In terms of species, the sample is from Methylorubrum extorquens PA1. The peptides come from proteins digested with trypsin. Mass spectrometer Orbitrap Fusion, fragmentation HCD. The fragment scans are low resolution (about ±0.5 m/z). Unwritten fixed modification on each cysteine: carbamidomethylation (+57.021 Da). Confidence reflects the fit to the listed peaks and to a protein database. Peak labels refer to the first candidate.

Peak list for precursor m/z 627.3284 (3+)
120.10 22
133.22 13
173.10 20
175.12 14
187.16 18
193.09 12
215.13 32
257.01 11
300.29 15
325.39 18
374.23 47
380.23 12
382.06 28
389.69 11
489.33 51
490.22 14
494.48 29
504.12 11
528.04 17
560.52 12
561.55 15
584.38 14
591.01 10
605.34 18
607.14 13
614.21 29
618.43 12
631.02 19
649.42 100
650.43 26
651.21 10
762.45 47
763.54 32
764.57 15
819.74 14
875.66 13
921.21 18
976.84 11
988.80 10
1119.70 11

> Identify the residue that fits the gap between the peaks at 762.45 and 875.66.
The spacing comes out at 113.21. That corresponds to leucine or isoleucine (L/I), residue mass 113.08.

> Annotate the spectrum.
649.42: y6, 489.33: y5, 374.23: y4, 762.45: y7, 215.13: a2, 494.48: b10-H2O^2, 382.06: y7^2, 650.43: y6 isotope, 325.39: y6^2, 528.04: y15^3, 300.29: b3 or y3-NH3, 175.12: y1, 490.22: y5 isotope, 819.74: y16^2, 875.66: y8

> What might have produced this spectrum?
#1 ELGPGHTIVTILCDGAAR, 0.99

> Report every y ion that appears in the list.
y1, y4, y5, y6, y7, y8, y15 and y16.